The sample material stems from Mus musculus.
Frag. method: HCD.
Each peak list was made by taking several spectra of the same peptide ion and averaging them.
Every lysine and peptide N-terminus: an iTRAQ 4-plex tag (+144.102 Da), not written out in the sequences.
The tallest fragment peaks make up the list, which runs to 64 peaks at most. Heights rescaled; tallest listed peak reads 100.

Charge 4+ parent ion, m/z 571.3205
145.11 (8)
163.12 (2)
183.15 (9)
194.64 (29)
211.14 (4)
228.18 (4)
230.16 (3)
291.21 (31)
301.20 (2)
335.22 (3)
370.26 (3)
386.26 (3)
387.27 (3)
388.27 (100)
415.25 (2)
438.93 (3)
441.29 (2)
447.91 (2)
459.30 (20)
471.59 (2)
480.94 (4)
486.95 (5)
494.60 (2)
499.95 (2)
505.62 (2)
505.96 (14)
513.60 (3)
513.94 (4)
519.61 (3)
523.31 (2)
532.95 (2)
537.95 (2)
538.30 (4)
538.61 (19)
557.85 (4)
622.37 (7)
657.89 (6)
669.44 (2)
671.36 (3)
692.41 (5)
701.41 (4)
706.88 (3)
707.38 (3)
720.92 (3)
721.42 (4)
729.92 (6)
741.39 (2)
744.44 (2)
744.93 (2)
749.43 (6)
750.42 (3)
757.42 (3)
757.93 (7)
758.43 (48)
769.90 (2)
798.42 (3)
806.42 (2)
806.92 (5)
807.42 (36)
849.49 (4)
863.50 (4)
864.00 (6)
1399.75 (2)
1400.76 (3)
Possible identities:
#1 KVS(+79.97)KQEEASGGPLAPK 0.99
Mods: phosphorylation on S3; Share of listed intensity explained: 76%; Cleavages seen: 7 of 15; From protein: Vasodilator-stimulated phosphoprotein (Vasp, P70460); Location: 233-248; Organism: Mus musculus
Fragment assignments:
291.21	y1
388.27	y2
194.64	y2++
459.30	y3
230.16	y3++
669.44	y5
335.22	y5++
671.36	b7++
447.91	b7+++
706.88	b8++
471.59	b8+++
519.61	b10+++
807.42	b11++
538.61	b11+++
370.26	y2-H2O
441.29	y3-H2O
557.85	b6-H3PO4++
622.37	b7-H3PO4++
657.89	b8-H3PO4++
701.41	b9-H3PO4++
741.39	b9-H2O++
729.92	b10-H3PO4++
769.90	b10-H2O++
758.43	b11-H3PO4++
798.42	b11-H2O++
863.50	b13-H3PO4++
183.15	int. PL-CO
211.14	int. PL
145.11	cleaved tag
707.38	b8++ iso1
864.00	b13-H3PO4++ iso1